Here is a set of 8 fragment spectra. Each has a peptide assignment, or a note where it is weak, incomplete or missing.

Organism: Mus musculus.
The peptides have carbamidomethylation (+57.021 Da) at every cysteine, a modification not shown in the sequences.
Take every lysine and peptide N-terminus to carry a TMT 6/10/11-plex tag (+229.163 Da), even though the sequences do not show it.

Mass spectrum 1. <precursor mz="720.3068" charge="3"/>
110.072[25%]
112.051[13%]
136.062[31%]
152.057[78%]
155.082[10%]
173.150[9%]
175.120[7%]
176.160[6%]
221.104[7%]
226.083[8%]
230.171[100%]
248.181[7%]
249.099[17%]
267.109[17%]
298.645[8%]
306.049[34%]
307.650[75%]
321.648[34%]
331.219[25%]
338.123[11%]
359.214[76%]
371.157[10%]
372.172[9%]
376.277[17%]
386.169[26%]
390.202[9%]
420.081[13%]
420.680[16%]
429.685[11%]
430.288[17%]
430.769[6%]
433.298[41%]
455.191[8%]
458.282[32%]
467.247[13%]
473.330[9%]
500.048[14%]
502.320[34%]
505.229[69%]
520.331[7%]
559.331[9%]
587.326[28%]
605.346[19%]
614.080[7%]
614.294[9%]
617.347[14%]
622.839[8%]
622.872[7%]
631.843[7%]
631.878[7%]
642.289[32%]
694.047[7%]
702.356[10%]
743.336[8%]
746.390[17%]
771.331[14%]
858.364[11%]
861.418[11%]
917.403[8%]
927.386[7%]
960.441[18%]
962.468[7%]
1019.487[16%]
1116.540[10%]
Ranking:
* CDHESSPGTDEDKS(ph)G (0.95)
Peaks accounted for:
- b1, 390.202
- b2, 505.229
- b3, 642.289
- b3++, 321.648
- b4, 771.331
- b4++, 386.169
- b5, 858.364
- b5++, 429.685
- y3-H3PO4, 502.320
- y4-H3PO4, 617.347
- y5-H3PO4, 746.390
- y6-H3PO4, 861.418
- y7-H3PO4, 962.468
- y8-H3PO4, 1019.487
- y9-H3PO4, 1116.540
- b5-H2O++, 420.680
- b6-H2O, 927.386
- a3, 614.294
- a4, 743.336
- internal PGTD, 371.157
- imm(H), 110.072
- whole tag, 230.171

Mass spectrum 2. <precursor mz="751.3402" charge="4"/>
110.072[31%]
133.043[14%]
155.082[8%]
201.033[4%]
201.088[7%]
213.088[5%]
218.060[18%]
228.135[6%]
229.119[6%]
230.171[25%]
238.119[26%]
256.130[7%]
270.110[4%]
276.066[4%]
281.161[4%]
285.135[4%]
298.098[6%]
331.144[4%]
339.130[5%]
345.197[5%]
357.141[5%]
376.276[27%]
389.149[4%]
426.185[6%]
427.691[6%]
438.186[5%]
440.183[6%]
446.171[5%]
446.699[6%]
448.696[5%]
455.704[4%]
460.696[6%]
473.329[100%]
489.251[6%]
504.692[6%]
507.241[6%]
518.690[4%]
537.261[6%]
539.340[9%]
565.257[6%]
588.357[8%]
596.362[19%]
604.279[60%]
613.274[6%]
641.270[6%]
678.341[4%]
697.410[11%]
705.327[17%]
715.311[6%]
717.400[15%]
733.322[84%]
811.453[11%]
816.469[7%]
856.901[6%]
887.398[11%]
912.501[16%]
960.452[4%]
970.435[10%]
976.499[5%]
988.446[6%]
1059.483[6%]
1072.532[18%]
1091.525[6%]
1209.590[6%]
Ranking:
* DGSDEPGTAACPN(deam)GSFHCTNTGYK (0.90)
Peaks accounted for:
- y1, 376.276
- y2, 539.340
- y3, 596.362
- y4, 697.410
- y5, 811.453
- y6, 912.501
- y7, 1072.532
- y8, 1209.590
- y13++, 856.901
- b1, 345.197
- b3, 489.251
- b4, 604.279
- b5, 733.322
- b7, 887.398
- b8, 988.446
- b9, 1059.483
- b5-H2O, 715.311
- b8-H2O, 970.435
- a5, 705.327
- a8, 960.452
- internal PG, 155.082
- internal PN(deam), 213.088
- internal PGT-H2O, 238.119
- internal PGT, 256.130
- internal PN(deam)G, 270.110
- internal FH, 285.135
- internal HC, 298.098
- internal PN(deam)GS, 357.141
- internal PN(deam)GSFH, 641.270
- imm(H), 110.072
- imm(C(cam)), 133.043
- whole tag, 230.171

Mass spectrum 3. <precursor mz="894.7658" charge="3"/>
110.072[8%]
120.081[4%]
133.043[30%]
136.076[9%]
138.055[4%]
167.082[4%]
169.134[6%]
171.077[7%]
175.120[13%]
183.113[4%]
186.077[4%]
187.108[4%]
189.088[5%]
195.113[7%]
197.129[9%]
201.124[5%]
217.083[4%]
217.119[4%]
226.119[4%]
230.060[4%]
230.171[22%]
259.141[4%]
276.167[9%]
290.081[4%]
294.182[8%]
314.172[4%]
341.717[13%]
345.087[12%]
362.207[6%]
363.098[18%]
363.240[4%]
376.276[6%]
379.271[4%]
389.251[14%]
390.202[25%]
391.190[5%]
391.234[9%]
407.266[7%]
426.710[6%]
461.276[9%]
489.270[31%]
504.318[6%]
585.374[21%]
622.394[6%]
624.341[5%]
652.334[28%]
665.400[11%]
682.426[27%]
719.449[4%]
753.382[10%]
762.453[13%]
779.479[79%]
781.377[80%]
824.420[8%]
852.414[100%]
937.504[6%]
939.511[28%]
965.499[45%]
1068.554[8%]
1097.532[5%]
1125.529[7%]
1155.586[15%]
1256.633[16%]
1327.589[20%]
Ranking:
* CVYEALCSN(deam)VTSECPPPVITR (0.90)
Peaks accounted for:
- y1, 175.120
- y2, 276.167
- y3, 389.251
- y5, 585.374
- y6, 682.426
- y6++, 341.717
- y7, 779.479
- y8, 939.511
- y9, 1068.554
- y10, 1155.586
- y11, 1256.633
- b1, 390.202
- b2, 489.270
- b3, 652.334
- b4, 781.377
- b5, 852.414
- b6, 965.499
- b7, 1125.529
- b9, 1327.589
- y2-NH3, 259.141
- y6-NH3, 665.400
- y7-NH3, 762.453
- a1, 362.207
- a2, 461.276
- a3, 624.341
- a4, 753.382
- a5, 824.420
- a6, 937.504
- a7, 1097.532
- internal PV-CO, 169.134
- internal TS-H2O, 171.077
- internal VT-H2O, 183.113
- internal TS, 189.088
- internal PP, 195.113
- internal PV, 197.129
- internal VT, 201.124
- internal SE, 217.083
- internal EC, 290.081
- internal PPV, 294.182
- internal EAL, 314.172
- internal CSN(deam)-H2O, 345.087
- internal CSN(deam), 363.098
- internal PPPV, 391.234
- internal PPVI, 407.266
- internal PPPVI, 504.318
- imm(C(cam)), 133.043
- imm(Y), 136.076
- whole tag, 230.171

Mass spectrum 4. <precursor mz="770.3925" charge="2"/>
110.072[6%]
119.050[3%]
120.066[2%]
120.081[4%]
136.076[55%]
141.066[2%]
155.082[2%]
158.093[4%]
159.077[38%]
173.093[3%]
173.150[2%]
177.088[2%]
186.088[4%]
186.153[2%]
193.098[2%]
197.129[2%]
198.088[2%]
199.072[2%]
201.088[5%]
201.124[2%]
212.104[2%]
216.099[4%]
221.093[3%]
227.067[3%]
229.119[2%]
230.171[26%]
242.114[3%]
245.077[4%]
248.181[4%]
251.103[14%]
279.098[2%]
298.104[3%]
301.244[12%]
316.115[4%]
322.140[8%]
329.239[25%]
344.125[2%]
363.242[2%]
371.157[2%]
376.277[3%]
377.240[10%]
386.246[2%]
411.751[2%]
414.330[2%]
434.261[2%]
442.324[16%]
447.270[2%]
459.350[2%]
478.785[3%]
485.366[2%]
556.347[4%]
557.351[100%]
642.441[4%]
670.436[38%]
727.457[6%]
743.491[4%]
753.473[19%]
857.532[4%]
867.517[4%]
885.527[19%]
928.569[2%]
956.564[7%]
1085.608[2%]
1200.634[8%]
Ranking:
* VIDNQ(deam)RELS(ph)R (0.75)
* VIDN(deam)QRELS(ph)R (0.25)
The fragments leave the site open.
Peaks accounted for (first sequence):
- b1, 329.239
- b2, 442.324
- b3, 557.351
- b6, 956.564
- b6++, 478.785
- b7, 1085.608
- y1-NH3, 158.093
- a1, 301.244
- a2, 414.330
- whole tag, 230.171

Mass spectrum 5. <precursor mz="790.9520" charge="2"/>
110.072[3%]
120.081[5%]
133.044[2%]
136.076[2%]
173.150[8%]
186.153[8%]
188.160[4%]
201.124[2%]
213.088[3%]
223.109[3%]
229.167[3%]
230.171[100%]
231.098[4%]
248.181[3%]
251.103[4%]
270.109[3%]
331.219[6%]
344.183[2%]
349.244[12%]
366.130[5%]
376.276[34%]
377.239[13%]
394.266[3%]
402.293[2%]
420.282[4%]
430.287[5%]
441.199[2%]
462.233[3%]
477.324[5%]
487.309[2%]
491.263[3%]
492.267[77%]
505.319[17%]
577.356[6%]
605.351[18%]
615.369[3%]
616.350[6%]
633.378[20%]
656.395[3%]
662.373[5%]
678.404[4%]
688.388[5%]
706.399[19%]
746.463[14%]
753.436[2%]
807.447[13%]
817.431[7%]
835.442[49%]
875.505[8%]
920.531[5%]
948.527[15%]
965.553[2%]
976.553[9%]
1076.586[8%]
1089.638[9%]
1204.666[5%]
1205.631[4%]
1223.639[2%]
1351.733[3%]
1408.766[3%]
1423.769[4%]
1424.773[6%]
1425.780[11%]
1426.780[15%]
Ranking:
* Q(deam)AYLELQQ(deam)K (0.99)
Peaks accounted for:
- y1, 376.276
- y2, 505.319
- y3, 633.378
- y4, 746.463
- y5, 875.505
- b4, 706.399
- b5, 835.442
- b6, 948.527
- b7, 1076.586
- b8, 1205.631
- y2-H2O, 487.309
- y3-H2O, 615.369
- y3-NH3, 616.350
- b4-H2O, 688.388
- b5-H2O, 817.431
- a1, 331.219
- a4, 678.404
- a5, 807.447
- a6, 920.531
- imm(Y), 136.076
- whole tag, 230.171

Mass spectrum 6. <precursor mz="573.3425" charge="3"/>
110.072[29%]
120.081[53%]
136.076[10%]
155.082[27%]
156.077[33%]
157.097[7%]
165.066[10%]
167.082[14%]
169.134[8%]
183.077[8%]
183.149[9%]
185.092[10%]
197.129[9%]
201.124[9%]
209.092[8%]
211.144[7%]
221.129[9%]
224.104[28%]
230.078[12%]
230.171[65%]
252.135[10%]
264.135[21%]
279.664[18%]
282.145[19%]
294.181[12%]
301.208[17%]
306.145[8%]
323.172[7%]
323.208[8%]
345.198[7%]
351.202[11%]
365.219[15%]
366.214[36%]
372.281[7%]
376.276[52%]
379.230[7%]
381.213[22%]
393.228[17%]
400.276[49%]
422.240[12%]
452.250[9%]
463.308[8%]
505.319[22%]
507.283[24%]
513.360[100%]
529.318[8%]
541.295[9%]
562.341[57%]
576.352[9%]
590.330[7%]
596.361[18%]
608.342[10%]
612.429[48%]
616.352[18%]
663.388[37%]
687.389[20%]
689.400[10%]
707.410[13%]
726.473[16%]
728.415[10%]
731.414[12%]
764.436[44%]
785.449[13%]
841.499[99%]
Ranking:
* AVLVNN(deam)ITTGEK (0.95)
Peaks accounted for:
- y1, 376.276
- y2, 505.319
- y3, 562.341
- y4, 663.388
- y5, 764.436
- b1, 301.208
- b2, 400.276
- b3, 513.360
- b4, 612.429
- b5, 726.473
- b6, 841.499
- a2, 372.281
- internal NN(deam), 230.078
- whole tag, 230.171

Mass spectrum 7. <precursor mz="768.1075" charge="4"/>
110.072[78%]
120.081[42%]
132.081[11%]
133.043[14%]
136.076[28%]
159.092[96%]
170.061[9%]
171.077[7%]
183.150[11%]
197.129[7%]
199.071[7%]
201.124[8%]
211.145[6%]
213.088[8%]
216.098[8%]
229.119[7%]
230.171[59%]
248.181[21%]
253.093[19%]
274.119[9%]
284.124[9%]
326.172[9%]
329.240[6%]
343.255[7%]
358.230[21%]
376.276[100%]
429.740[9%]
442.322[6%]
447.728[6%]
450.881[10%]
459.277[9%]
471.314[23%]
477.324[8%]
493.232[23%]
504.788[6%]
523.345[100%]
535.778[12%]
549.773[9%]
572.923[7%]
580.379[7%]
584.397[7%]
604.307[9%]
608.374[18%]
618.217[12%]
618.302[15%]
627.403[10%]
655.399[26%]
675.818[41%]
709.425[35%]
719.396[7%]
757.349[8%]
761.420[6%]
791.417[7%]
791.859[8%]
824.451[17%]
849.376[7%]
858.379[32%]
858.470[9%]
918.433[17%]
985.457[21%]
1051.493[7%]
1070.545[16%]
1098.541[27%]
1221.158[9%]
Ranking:
* QLHCCGIHN(deam)YSDWENTDWFK (0.90)
Peaks accounted for:
- y1, 376.276
- y2, 523.345
- y3, 709.425
- y4, 824.451
- b1, 358.230
- b2, 471.314
- b3, 608.374
- b6, 985.457
- b6++, 493.232
- b7, 1098.541
- b7++, 549.773
- b8++, 618.302
- b9++, 675.818
- b9+++, 450.881
- b10++, 757.349
- b12++, 858.379
- b11-H2O++, 791.859
- b12-H2O++, 849.376
- a3, 580.379
- a7, 1070.545
- internal NT, 216.098
- internal HN(deam), 253.093
- imm(H), 110.072
- imm(F), 120.081
- imm(C(cam)), 133.043
- imm(Y), 136.076
- imm(W), 159.092
- whole tag, 230.171

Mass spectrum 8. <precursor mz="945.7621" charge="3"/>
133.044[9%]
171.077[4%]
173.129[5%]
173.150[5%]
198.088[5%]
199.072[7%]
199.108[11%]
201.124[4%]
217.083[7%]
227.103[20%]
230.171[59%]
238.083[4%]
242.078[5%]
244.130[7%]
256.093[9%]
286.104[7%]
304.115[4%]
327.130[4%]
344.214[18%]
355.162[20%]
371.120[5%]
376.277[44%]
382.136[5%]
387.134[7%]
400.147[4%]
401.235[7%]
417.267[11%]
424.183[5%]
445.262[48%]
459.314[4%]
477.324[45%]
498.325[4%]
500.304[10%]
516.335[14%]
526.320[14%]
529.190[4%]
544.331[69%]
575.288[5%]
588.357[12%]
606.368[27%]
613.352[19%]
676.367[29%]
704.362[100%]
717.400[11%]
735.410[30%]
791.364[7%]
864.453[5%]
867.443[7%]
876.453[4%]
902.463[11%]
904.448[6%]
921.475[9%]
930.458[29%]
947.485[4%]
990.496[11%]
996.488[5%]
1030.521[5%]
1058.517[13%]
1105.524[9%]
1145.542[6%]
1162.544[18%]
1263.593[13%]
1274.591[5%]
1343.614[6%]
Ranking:
* NTVCPEQSESLTGDS(ph)GEEETK (0.98)
Peaks accounted for:
- y1, 376.277
- y2, 477.324
- y3, 606.368
- y4, 735.410
- y5, 864.453
- y6, 921.475
- b1, 344.214
- b2, 445.262
- b3, 544.331
- b4, 704.362
- b6, 930.458
- b7, 1058.517
- b8, 1145.542
- b9, 1274.591
- y2-H2O, 459.314
- y3-H2O, 588.357
- y4-H2O, 717.400
- y6-NH3, 904.448
- y7-H3PO4, 990.496
- y8-H3PO4, 1105.524
- y9-H3PO4, 1162.544
- y10-H3PO4, 1263.593
- b3-H2O, 526.320
- b10-H2O, 1343.614
- a2, 417.267
- a3, 516.335
- a4, 676.367
- a6, 902.463
- a7, 1030.521
- internal TV-CO, 173.129
- internal SE-H2O, 199.072
- internal PE-CO, 199.108
- internal TV, 201.124
- internal SE, 217.083
- internal PE, 227.103
- internal SES-H2O, 286.104
- internal SES, 304.115
- internal PEQ, 355.162
- internal CPE, 387.134
- imm(C(cam)), 133.044
- whole tag, 230.171